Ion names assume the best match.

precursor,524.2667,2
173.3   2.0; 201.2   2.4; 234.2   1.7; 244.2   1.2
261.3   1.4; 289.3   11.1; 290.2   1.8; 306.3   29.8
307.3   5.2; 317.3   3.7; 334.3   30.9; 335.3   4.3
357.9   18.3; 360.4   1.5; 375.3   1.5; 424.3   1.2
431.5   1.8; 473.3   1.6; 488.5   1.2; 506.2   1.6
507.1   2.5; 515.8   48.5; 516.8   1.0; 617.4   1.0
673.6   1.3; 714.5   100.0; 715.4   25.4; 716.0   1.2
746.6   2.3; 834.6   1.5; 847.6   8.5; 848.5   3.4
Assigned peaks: 714.5 y6, 357.9 y6^2+, 334.3 b2, 317.3 b2-NH3, 306.3 a2, 715.4 y6 isotope
Peptide call: WFPELAER
Certainty: 98%
Theoretical neutral mass: 1046.5185 Da
Error: +0.3 ppm
Intensity explained: 65%
Bond coverage: 1 of 7
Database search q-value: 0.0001
Order not fixed by the main ion series: W1-F2, P3-R8

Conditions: Species in the dataset: Bathymodiolus thermophilus and Bathymodiolus azoricus. Sample details: material: gill tissue. The digestion used trypsin. Fragment masses are of low resolution, good to about 0.5 m/z.